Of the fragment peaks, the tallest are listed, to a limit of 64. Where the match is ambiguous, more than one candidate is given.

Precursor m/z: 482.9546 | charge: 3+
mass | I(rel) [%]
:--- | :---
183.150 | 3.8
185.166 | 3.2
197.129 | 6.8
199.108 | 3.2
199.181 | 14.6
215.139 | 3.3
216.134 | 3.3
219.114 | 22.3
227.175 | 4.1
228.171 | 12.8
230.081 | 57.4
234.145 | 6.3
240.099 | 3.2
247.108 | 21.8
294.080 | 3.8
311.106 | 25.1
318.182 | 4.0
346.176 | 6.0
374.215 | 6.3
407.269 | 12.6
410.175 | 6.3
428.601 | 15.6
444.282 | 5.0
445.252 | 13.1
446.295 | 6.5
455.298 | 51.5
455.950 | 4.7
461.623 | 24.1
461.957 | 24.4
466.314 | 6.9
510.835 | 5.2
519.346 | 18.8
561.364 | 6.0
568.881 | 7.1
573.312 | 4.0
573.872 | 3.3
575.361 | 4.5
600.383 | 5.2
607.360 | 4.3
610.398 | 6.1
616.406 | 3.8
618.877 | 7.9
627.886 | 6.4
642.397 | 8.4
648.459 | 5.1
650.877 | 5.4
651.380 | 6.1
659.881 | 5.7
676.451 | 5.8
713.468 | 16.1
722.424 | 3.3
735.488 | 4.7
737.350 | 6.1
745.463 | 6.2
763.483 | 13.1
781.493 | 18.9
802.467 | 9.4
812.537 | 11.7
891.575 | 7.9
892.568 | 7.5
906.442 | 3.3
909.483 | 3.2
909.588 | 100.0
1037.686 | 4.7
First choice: YM(ox)VKPVIRPLSK (confidence 99%)
Mods: oxidation on M2 | Monoisotopic mass: 1445.8428 Da | Intensity explained: 62% | Cleavages seen: 10 of 11 | Protein: arsenite-transporting ATPase (CT0980, Q8KDR5) | Location: 162-173 | Protein's organism: Chlorobaculum tepidum
Identified fragments:
197.13  PV internal
216.13  y2-H2O
228.17  VK internal
234.15  y2
247.11  b2-CH4SO
311.11  b2
346.18  b3-CH4SO
410.18  b3
428.60  y11+++
444.28  y4
446.30  y8-H2O++
455.30  y8++
461.62  precursor-CH4SO+++
461.96  precursor-CH4SO+++ 13C
466.31  PVIR internal
510.84  y9-NH3++
519.35  y9++
568.88  y10++
600.38  y5
607.36  b10++
610.40  y11-CH4SO++
642.40  y11++
650.88  b11++
651.38  b11++ 13C
676.45  PVIRPL internal
713.47  y6
812.54  y7
891.58  y8-H2O
892.57  y8-NH3
909.59  y8
1037.69  y9

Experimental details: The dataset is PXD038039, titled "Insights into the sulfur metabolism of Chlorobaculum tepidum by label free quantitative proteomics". The sample derives from Chlorobaculum tepidum TLS. Experimental condition: material: extracellular sulfur globules; time: 20 hours post incubation. Proteolysis: trypsin. MS/MS fragmentation: HCD.